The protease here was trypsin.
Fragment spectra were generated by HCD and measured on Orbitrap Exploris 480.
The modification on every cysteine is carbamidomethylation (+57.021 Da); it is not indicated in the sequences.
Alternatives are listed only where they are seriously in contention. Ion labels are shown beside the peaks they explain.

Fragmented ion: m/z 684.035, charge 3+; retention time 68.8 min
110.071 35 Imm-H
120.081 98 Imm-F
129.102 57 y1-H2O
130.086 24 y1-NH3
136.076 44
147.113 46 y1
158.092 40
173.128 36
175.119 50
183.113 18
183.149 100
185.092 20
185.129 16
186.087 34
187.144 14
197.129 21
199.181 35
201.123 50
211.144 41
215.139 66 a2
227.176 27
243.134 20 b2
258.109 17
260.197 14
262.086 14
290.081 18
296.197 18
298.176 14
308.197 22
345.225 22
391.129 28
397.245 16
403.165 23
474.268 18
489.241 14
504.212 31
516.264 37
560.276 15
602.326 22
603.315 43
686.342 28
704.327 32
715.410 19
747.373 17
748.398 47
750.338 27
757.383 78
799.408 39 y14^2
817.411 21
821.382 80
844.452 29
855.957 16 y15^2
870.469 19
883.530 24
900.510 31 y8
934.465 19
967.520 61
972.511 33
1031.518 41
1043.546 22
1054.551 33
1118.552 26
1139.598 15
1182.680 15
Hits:
  ELPLEGVQFHPEAILTEK (prob. 90%)
Mods: none
Calculated monoisotopic mass: 2049.0783 Da
Matched intensity: 21%
Backbone bonds with an ion: 5 of 17
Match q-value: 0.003
Observed mass: 2049.083 Da
Residues the ladder does not order: E1-L2, E5-H10, P11-E17
Probably co-isolated: VTITCEIISPIAM[Oxidation]EEGLR (3+, m/z 683.35): 175.119 is y1; 201.123 is b2; 345.225 is y3; 474.268 is y4; 704.327 is b6; 817.411 is b7; 821.382 is y7; 934.465 is y8; 1031.518 is y9; 1118.552 is y10